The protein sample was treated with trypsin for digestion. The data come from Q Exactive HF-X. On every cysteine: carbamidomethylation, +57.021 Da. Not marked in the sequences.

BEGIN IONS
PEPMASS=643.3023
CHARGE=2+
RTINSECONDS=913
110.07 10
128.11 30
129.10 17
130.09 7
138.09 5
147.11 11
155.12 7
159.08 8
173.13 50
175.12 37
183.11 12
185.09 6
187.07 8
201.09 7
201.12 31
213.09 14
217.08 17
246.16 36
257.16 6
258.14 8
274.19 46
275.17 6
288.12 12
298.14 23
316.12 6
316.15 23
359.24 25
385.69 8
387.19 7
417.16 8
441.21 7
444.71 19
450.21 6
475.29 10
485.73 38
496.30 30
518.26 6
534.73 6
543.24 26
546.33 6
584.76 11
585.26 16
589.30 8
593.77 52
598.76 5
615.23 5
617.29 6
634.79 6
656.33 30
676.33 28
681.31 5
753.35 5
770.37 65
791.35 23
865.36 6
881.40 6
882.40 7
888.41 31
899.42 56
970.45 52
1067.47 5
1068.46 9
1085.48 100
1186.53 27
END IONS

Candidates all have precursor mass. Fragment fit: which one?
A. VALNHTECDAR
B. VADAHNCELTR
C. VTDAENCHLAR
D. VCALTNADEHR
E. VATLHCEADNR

Choice C (VTDAENCHLAR).

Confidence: 0.99
Marked peaks:
  1085.48 y9
  770.37 y6
  899.42 y7
  970.45 y8
  593.77 y10^2+
  173.13 a2
  485.73 y8^2+
  175.12 y1
  246.16 y2
  201.12 b2
  496.30 y4
  656.33 y5
  1186.53 y10
  543.24 y9^2+
  359.24 y3
  316.15 b3
  298.14 b3-18
  217.08 TD internal
  585.26 y10-17^2+
  288.12 TDA internal
  183.11 b2-18
  584.76 y10-18^2+
  110.07 Imm-H
  1068.46 y9-17
  385.69 y6^2+
  417.16 TDAE internal
  159.08 DA-28 internal
  187.07 DA internal
  387.19 b4
  441.21 y7-18^2+
  882.40 y7-17
  201.09 AE internal
  534.73 y9-17^2+
  634.79 precursor-17^2+
  450.21 y7^2+
  881.40 y7-18
  316.12 DAE internal
  1067.47 y9-18
  753.35 y6-17